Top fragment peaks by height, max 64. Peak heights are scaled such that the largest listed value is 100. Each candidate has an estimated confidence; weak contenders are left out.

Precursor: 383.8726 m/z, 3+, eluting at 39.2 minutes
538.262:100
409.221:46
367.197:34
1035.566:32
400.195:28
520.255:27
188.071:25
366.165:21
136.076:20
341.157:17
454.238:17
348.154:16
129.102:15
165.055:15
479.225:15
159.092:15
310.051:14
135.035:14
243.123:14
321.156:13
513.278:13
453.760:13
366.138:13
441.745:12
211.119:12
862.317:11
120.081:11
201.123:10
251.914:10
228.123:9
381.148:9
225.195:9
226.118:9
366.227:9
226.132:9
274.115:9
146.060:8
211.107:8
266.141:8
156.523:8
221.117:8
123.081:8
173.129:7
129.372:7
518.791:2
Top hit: NERLVEARY
How sure: confident
Mods: none
Formula: C49H80N16O16
Calculated mass: 1148.5938 Da
Mass error: +1.9 ppm
Explained intensity: 45%
Bonds covered: 6 of 8
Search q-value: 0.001
Species: Homo sapiens
Neutral mass: 1148.596 Da
Residues the ladder does not order: A7-Y9
Annotated peaks:
- imm(Y), 136.076
- y2-17, 321.156
- y6-17^2, 367.197
- b3, 400.195
- y3, 409.221
- y7^2, 453.760
- b4, 513.278
- y4-18, 520.255
- y4, 538.262
- y8, 1035.566

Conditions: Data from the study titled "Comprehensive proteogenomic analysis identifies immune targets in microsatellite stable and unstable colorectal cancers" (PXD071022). The sample was sourced from Homo sapiens. Conditions of this sample: material: primary tumor tissue (large intestine); clinical group: colorectal adenocarcinoma; extract: HLA class I peptides (W6/32 immunoprecipitation). These are peptides measured without any protease digest. The peptides were measured on Orbitrap Ascend.